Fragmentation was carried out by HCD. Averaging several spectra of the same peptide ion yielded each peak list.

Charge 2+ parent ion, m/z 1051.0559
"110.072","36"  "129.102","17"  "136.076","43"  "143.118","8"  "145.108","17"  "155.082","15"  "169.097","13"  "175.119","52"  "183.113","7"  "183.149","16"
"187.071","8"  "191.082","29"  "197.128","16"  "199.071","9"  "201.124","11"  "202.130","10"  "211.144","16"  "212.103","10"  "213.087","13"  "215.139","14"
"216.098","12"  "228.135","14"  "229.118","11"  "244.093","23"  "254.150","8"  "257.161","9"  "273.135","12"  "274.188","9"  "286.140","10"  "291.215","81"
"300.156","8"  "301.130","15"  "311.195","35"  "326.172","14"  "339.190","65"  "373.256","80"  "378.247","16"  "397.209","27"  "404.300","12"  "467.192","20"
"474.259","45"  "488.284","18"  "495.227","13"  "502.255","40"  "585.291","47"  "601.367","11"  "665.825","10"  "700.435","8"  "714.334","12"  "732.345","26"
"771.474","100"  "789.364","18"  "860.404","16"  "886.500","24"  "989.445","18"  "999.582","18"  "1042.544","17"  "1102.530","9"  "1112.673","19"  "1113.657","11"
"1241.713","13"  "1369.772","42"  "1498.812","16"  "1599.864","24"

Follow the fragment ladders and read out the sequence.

Precursor: m/z 1051.0559; charge: 2+; neutral mass: 2100.097 Da.

The y-ion series, read from the C-terminus, with a start of 19.018 (water plus a proton):
y1 175.119: +156.101 = R
y2 274.188: +99.069 = V
y3 373.256: +99.068 = V
y4 488.284: +115.028 = D
y5 601.367: +113.083 = L/I
y6 700.435: +99.068 = V
y7 771.474: +71.039 = A
y8 886.500: +115.026 = D
y9 999.582: +113.082 = L/I
y10 1112.673: +113.091 = L/I
y11 1241.713: +129.040 = E
y(n) 1369.772: +128.059 = a gap that may be Q, or A + G (this step gives no order)
y(n) 1498.812: +129.040 = E
y(n) 1599.864: +101.052 = T
From: last y ion; to: whole peptide (MH+); difference: 501.24 = an unresolved gap

b series from the N-terminal end, starting value H+ (1.007):
b1 202.130: +201.123 = G with the terminal +144.10
b2 339.190: +137.060 = H
b3 502.255: +163.065 = Y
b5 732.345: +230.090 = a gap that may be E + T, or M + V (this step gives no order)
b6 789.364: +57.019 = G
b7 860.404: +71.040 = A
b8 989.445: +129.041 = E
b9 1102.530: +113.085 = L/I

[+144.1021]-GHYTEGAELIDAVLDVVR is the matched peptide, and its calculated mass is 2100.097 Da. Telling L from I takes more than these masses.

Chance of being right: 99%
Annotation:
* 771.474 = y7
* 373.256 = y3
* 339.190 = b2
* 175.119 = y1
* 585.291 = b4-H2O
* 474.259 = a3
* 136.076 = imm(Y)
* 1369.772 = y13
* 502.255 = b3
* 110.072 = imm(H)
* 311.195 = a2
* 732.345 = b5
* 886.500 = y8
* 1599.864 = y15
* 1112.673 = y10
* 789.364 = b6
* 488.284 = y4
* 989.445 = b8
* 999.582 = y9
* 145.108 = tag ion
* 1042.544 = precursor-NH3^2+
* 1498.812 = y14
* 860.404 = b7
* 301.130 = internal HY
* 1241.713 = y11
* 714.334 = b5-H2O
* 273.135 = internal HY-CO
* 201.124 = internal ID-CO
* 229.118 = internal ID
* 601.367 = y5
* 286.140 = internal DAV
* 202.130 = b1
* 665.825 = b11^2+
* 1102.530 = b9
* 257.161 = y2-NH3
* 274.188 = y2
* 187.071 = internal EG
* 300.156 = internal IDA
* 700.435 = y6